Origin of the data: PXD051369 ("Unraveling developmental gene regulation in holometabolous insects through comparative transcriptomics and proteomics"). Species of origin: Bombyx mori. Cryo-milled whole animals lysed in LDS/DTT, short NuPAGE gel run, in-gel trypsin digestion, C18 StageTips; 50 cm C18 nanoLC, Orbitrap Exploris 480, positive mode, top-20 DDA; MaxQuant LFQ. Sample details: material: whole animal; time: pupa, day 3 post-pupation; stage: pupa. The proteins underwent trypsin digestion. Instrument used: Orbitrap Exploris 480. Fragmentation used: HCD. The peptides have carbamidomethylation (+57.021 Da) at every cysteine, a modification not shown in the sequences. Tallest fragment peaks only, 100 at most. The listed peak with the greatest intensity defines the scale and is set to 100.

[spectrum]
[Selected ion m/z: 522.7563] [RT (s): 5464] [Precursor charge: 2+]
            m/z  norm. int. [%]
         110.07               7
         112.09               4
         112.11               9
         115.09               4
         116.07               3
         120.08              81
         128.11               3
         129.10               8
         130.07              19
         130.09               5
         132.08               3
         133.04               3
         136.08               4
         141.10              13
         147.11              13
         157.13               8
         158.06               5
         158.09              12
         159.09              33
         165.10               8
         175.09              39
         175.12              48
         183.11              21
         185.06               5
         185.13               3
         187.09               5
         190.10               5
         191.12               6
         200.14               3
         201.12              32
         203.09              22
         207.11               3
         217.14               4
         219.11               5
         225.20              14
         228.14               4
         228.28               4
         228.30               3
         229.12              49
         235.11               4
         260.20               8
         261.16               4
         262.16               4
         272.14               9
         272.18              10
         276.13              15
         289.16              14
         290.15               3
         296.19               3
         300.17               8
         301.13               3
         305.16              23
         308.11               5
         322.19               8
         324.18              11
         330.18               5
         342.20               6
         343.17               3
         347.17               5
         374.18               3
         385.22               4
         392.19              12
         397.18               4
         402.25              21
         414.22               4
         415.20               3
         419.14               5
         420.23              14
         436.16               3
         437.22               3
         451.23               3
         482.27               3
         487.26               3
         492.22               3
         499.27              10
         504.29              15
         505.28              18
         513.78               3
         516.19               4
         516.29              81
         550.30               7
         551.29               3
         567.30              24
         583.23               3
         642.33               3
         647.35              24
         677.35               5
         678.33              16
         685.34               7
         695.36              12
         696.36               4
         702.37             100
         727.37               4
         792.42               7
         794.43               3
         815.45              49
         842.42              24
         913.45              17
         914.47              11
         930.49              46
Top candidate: MAFQFCLK - 99%
Chemical formula: C48H73N11O11S2
Calculated monoisotopic mass: 1043.4932 Da
Intensity explained: 23%
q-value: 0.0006
Neutral mass: 1043.498 Da
Residues the ladder does not order: none
Ion assignments:
120.08: Imm-F
175.09: a2
842.42: y6
567.30: y4
203.09: b2
913.45: y7
678.33: y5-NH3
420.23: y3
147.11: y1
695.36: y5
260.20: y2
129.10: y1-H2O
130.09: y1-NH3
347.17: int AFQ
436.16: int QFC
133.04: Imm-C(cam)
Probable second peptide in the scan: LDLWNLNR [z=2] - y1 175.12, b2 229.12, y2 289.16, b3 342.20, y3 402.25, y4 516.29, b5 642.33, y5 702.37, y6 815.45, y7 930.49